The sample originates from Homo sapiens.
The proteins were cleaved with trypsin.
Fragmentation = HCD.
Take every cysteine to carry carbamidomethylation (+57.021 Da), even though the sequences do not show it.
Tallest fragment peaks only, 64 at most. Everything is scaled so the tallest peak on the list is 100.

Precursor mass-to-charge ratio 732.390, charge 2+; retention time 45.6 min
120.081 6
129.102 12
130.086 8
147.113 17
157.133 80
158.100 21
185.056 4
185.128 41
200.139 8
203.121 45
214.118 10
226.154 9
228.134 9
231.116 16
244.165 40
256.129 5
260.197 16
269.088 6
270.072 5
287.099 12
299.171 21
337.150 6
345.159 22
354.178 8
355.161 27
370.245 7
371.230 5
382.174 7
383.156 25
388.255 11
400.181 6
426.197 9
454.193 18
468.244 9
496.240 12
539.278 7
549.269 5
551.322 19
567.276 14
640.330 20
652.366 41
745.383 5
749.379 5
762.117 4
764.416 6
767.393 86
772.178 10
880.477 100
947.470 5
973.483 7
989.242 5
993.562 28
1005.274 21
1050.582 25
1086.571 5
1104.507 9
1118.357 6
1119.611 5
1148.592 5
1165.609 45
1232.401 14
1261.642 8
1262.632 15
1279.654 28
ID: AINN[+0.9840]GLLDTYQLK
Reliability: very high
PTMs: deamidation on N4; Matched intensity: 64%; Taxon: Homo sapiens; Measured neutral mass: 1462.765 Da; Order not shown by the fragments: A1-I2
Peaks accounted for:
120.081 6 unknown
129.102 12 y1-H2O
130.086 8 y1-NH3
147.113 17 y1
157.133 80 a2
158.100 21 unknown
185.056 4 unknown
185.128 41 b2
200.139 8 int. IN-CO
203.121 45 unknown
214.118 10 unknown
226.154 9 unknown
228.134 9 int. IN
231.116 16 unknown
244.165 40 unknown
256.129 5 unknown
260.197 16 y2
269.088 6 unknown
270.072 5 unknown
287.099 12 int. NN[+0.9840]G
299.171 21 b3
337.150 6 unknown
345.159 22 unknown
354.178 8 unknown
355.161 27 unknown
370.245 7 y3-H2O
371.230 5 y3-NH3
382.174 7 unknown
383.156 25 unknown
388.255 11 y3
400.181 6 int. INN[+0.9840]G
426.197 9 unknown
454.193 18 b5-NH3
468.244 9 unknown
496.240 12 unknown
539.278 7 unknown
549.269 5 unknown
551.322 19 y4
567.276 14 b6-NH3
640.330 20 y11++
652.366 41 y5
745.383 5 unknown
749.379 5 y6-H2O
762.117 4 unknown
764.416 6 unknown
767.393 86 y6
772.178 10 unknown
880.477 100 y7
947.470 5 unknown
973.483 7 unknown
989.242 5 unknown
993.562 28 y8
1005.274 21 unknown
1050.582 25 y9
1086.571 5 unknown
1104.507 9 unknown
1118.357 6 unknown
1119.611 5 unknown
1148.592 5 y10-NH3
1165.609 45 y10
1232.401 14 unknown
1261.642 8 y11-H2O
1262.632 15 y11-NH3
1279.654 28 y11